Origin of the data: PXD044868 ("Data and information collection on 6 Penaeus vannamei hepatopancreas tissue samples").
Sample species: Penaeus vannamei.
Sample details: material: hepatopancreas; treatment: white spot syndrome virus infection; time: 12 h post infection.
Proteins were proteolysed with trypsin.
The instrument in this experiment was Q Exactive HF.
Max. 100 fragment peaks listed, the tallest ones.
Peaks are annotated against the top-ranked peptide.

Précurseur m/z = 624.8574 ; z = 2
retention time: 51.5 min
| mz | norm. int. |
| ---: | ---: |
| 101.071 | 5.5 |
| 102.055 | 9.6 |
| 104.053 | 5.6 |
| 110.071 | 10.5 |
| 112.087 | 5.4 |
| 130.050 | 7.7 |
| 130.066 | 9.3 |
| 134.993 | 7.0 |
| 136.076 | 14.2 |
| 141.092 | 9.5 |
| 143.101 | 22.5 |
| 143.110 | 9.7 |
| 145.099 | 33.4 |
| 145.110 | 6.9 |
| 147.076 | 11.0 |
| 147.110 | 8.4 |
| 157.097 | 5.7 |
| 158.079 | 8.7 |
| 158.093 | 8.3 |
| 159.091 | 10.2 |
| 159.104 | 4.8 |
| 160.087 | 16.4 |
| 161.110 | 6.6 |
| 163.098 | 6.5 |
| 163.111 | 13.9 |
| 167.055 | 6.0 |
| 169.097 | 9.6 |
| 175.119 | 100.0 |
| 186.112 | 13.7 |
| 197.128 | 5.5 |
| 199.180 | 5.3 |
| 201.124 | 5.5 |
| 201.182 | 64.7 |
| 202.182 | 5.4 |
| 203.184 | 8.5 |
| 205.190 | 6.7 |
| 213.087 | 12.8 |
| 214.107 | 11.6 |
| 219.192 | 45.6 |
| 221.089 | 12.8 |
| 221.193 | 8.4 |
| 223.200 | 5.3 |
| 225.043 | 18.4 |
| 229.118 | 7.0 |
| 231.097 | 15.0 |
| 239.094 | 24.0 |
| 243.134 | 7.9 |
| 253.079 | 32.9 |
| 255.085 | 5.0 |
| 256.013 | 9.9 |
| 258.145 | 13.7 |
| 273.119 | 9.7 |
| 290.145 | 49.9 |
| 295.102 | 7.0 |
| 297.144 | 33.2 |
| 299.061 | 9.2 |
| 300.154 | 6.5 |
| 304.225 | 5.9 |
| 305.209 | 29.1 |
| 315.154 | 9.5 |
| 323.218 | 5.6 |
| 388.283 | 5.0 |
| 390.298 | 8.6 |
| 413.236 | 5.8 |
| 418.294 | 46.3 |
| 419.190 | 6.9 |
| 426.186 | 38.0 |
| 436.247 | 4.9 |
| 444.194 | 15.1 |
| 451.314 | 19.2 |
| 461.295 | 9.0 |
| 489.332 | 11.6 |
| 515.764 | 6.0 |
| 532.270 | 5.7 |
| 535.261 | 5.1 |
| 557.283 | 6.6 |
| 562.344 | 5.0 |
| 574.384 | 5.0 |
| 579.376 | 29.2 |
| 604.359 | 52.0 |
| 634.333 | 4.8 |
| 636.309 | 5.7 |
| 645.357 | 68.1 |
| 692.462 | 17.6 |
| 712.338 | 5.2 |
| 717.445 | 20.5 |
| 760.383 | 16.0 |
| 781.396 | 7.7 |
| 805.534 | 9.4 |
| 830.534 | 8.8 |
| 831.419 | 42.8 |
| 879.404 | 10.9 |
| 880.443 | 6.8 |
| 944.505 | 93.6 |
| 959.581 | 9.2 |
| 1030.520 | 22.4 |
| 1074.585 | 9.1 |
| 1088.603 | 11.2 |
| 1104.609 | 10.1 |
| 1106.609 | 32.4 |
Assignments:
- 102.055: immonium E
- 112.087: immonium R-NH3
- 158.093: y1-NH3+
- 175.119: y1+
- 273.119: y2-NH3+
- 290.145: y2+
- 300.154: internal ADL
- 390.298: a1+
- 418.294: b1+
- 419.190: y3+
- 489.332: b2+
- 532.270: y4+
- 604.359: b3+
- 645.357: y5+
- 717.445: b4+
- 760.383: y6+
- 830.534: b5+
- 831.419: y7+
- 959.581: b6+
- 1074.585: b7+
ID: [iTRAQ8plex]-LADLLEDR, 0.99
PTMs: an iTRAQ 8-plex tag on the N-terminus; Chemical formula: C47[13C]7H93N14[15N]O18; Theoretical neutral mass: 1247.7028 Da; Intensity explained: 31%; Cleavages seen: 7 of 7; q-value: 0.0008; Observed mass: 1247.700 Da; Residues the ladder does not order: none